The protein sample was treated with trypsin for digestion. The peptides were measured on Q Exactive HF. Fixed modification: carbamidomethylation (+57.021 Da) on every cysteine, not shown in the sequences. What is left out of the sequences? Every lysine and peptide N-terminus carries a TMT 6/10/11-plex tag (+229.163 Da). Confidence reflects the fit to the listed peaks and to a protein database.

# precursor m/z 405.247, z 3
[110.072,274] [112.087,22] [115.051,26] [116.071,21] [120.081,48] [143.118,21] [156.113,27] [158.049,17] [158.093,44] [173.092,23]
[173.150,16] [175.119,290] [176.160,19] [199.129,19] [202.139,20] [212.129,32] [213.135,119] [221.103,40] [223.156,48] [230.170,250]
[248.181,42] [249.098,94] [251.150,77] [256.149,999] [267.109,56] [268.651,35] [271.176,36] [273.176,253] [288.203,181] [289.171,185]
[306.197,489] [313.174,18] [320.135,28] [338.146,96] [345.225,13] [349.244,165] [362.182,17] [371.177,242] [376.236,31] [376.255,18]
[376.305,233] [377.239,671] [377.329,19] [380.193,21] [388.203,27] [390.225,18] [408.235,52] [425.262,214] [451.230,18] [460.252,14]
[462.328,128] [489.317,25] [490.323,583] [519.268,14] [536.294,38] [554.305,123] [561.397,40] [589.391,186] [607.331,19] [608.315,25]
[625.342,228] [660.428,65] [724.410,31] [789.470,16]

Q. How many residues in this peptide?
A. Residue count: 8.

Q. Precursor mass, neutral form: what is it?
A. First m/z − 1.00728, then × 3: 1212.719 Da.

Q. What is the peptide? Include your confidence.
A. FLVAEHLR [secure]

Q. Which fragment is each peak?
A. [(175.12, "y1+"), (288.20, "y2+"), (425.26, "y3+"), (213.14, "y3++"), (554.31, "y4+"), (625.34, "y5+"), (313.17, "y5++"), (724.41, "y6+"), (377.24, "b1+"), (490.32, "b2+"), (589.39, "b3+"), (660.43, "b4+"), (789.47, "b5+"), (158.09, "y1-NH3+"), (271.18, "y2-NH3+"), (408.24, "y3-NH3+"), (536.29, "y4-H2O+"), (268.65, "y4-H2O++"), (607.33, "y5-H2O+"), (608.32, "y5-NH3+"), (349.24, "a1+"), (462.33, "a2+"), (561.40, "a3+"), (223.16, "internal-HL-CO"), (249.10, "internal-EH-H2O"), (251.15, "internal-HL"), (267.11, "internal-EH"), (320.14, "internal-AEH-H2O"), (338.15, "internal-AEH"), (362.18, "internal-EHL-H2O"), (380.19, "internal-EHL"), (451.23, "internal-AEHL"), (110.07, "immonium H"), (112.09, "immonium R-NH3"), (120.08, "immonium F"), (230.17, "cleaved tag")]

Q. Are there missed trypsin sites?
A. Zero.